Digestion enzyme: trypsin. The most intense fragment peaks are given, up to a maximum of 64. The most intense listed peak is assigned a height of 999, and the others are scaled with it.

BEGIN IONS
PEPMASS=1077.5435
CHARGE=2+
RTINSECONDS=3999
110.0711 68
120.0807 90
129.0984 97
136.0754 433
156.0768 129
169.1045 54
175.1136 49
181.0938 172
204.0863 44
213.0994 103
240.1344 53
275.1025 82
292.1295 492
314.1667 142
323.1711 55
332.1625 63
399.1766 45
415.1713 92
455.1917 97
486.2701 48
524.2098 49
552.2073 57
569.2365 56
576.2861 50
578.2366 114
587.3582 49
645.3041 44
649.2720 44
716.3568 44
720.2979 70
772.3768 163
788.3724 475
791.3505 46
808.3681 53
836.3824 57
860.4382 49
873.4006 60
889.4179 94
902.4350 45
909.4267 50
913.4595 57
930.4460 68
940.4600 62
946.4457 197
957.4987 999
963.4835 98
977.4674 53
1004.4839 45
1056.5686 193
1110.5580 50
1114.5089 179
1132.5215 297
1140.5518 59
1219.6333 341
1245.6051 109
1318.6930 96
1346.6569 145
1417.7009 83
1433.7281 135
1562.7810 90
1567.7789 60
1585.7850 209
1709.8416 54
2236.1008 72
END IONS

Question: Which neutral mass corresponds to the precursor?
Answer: The m/z less the proton mass (1.00728), all multiplied by 2, is 2153.072 Da.

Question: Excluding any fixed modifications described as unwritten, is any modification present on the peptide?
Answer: No reportable modification.

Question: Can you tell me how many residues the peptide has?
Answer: A total of 19 residues.

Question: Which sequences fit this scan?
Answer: {"MSILFEDVYVPGSETPTLR": "99%"}

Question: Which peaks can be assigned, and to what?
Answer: 120.0807 (imm. F), 136.0754 (imm. Y), 332.1625 (b3), 587.3582 (y5), 836.3824 (b7), 860.4382 (y8), 940.4600 (y9-NH3), 957.4987 (y9), 1056.5686 (y10), 1219.6333 (y11), 1318.6930 (y12), 1433.7281 (y13), 1562.7810 (y14), 1709.8416 (y15)

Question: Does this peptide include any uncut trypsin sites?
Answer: Missed sites: 0.

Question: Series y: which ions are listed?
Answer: y5, y8, y9, y10, y11, y12, y13, y14 and y15.

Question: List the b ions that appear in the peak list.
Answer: b3 and b7.